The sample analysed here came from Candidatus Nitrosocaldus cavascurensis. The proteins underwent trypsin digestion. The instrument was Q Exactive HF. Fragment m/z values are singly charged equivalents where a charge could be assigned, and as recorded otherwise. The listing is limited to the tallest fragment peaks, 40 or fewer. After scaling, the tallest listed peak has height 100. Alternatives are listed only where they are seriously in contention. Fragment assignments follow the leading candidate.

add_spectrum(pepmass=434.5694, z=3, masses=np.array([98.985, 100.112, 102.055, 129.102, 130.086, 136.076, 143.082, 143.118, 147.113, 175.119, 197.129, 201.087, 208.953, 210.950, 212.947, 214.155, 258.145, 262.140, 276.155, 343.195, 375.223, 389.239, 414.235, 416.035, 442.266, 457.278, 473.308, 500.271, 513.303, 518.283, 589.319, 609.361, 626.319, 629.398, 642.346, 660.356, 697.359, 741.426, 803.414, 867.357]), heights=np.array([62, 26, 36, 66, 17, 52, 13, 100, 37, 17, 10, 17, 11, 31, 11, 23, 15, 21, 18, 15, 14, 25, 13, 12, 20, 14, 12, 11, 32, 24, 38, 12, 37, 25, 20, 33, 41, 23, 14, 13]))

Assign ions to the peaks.
imm E	102.055
y1-18	129.102
y1-17	130.086
y1	147.113
y2-18	258.145
y2	276.155
b3	343.195
y3	389.239
b4	442.266
y4-18	500.271
b5	513.303
y4	518.283
y5	589.319
b6	642.346
y6	660.356

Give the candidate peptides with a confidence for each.
DKVVAEAAELEK
Confidence: confident

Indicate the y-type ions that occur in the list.
y1, y2, y3, y4, y5 and y6.

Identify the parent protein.
Phosphate/phosphite/phosphonate ABC transporter, periplasmic binding protein (NCAV_0018, A0A2K5ANJ4), residues 48 to 59.

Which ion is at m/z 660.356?
m/z 660.356 represents y6, namely the last 6 residues (AAELEK), charge 1+.